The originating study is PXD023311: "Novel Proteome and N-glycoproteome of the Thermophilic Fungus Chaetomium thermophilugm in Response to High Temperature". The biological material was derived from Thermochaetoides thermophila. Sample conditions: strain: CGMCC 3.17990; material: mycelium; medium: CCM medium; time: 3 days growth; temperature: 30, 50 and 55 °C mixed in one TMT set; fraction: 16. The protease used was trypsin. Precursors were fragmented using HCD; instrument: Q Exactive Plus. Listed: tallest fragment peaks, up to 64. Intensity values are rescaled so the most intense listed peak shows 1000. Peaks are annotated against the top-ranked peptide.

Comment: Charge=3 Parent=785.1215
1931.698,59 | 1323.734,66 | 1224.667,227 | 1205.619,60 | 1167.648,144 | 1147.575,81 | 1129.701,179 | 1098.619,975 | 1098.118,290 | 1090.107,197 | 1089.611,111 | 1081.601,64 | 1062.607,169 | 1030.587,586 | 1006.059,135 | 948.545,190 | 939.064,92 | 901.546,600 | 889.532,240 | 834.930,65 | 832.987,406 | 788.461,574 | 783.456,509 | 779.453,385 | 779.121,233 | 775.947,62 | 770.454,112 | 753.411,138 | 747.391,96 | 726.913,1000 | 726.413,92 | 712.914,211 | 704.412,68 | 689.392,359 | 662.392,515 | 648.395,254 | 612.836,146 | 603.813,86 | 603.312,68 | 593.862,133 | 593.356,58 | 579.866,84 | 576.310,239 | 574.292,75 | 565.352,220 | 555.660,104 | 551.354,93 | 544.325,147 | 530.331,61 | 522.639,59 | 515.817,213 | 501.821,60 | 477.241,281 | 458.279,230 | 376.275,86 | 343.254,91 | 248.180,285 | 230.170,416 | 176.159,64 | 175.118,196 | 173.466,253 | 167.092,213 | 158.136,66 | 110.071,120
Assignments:
m/z 175.118: y1 +R
m/z 477.241: y5
m/z 576.310: y6 +V
m/z 689.392: y7 +L
m/z 788.461: y8 +V
m/z 901.546: y9 +I
m/z 1030.587: y10 +E
m/z 1224.667: y11 +H[+57.0215]
m/z 612.836: y11²⁺
m/z 1323.734: y12 +V
m/z 948.545: y15²⁺ +K[+229.1629]SQ
m/z 1006.059: y16²⁺ +D
m/z 343.254: b1 +[+229.1629]-I
m/z 458.279: b2 +D
m/z 515.817: b5²⁺ +K[+229.1629]SQ
m/z 1129.701: b6 +V
m/z 565.352: b6²⁺
m/z 662.392: b7²⁺ +H[+57.0215]
m/z 726.913: b8²⁺ +E
m/z 783.456: b9²⁺ +I
m/z 832.987: b10²⁺ +V
m/z 889.532: b11²⁺ +L
m/z 939.064: b12²⁺ +V
m/z 770.454: y8-H2O
m/z 779.121: prec-H2O³⁺
m/z 779.453: prec-NH3³⁺
m/z 110.071: imm(H)
m/z 230.170: tag ion
Peptide: [+229.1629]-IDK[+229.1629]SQVH[+57.0215]EIVLVGGSTR 90%
Modified residues: a TMT 6/10/11-plex tag on the N-terminus, a TMT 6/10/11-plex tag on K3 and carbamidomethylation on H7
Chemical formula: C97[13C]8H179N27[15N]2O31
Calculated mass: 2352.3531 Da
Share of listed intensity explained: 63%
Cleavages seen: 11 of 16
Measured neutral mass: 2352.343 Da
Residues whose order the peaks leave open: K3-Q5, G13-T16